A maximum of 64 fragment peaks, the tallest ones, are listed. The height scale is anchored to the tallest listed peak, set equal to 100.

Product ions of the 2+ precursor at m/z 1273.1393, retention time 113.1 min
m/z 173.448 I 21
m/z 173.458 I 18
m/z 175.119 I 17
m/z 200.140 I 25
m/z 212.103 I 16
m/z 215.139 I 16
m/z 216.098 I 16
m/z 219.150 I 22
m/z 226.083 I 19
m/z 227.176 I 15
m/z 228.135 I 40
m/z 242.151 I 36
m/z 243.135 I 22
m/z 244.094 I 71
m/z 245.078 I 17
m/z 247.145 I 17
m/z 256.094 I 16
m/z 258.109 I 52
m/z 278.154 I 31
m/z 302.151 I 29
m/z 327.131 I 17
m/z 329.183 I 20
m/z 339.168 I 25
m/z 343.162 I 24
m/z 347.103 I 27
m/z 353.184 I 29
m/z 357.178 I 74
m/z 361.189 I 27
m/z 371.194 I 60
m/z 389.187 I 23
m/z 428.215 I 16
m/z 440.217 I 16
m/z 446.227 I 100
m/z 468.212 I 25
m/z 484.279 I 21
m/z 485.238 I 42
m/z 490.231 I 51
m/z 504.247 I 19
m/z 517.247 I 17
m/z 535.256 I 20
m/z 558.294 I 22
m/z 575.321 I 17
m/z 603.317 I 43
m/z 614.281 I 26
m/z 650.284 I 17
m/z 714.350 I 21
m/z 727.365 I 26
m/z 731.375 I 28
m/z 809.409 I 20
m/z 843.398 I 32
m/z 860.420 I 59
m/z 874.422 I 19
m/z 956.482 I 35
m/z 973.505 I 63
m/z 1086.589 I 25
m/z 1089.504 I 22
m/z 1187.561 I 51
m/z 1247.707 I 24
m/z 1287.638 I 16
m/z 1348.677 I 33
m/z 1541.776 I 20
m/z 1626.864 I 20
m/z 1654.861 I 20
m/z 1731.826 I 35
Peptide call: TTAGFYEYRPEILIQLDEQMK (prob. 90%)
Modified residues: none | Elemental formula: C115H177N27O36S | Error: +2.8 ppm | Share of listed intensity explained: 10% | Cleavages seen: 6 of 20 | Protein match: Tetratricopeptide repeat protein (HMPREF0397_0968, D5RCN3) | Precursor neutral mass: 2544.264 Da | Residues the ladder does not order: T1-R9, P10-L13, Q15-L16, E18-Q19, M20-K21
Labelled peaks: y2 278.154, y3-NH3 389.187, y4-H2O 517.247, y4 535.256, y5 650.284, b9 1089.504, b13 1541.776, a14 1626.864, b14 1654.861

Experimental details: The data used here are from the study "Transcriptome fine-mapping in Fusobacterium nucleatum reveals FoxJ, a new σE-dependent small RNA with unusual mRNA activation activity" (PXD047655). Organism: Fusobacterium nucleatum subsp. nucleatum ATCC 23726. Sample conditions: strain: ATCC 23726; material: cells; genome: NZ_CP028109.1. Enzymatic digestion was performed using trypsin. Instrument: Orbitrap Fusion; fragmentation: HCD.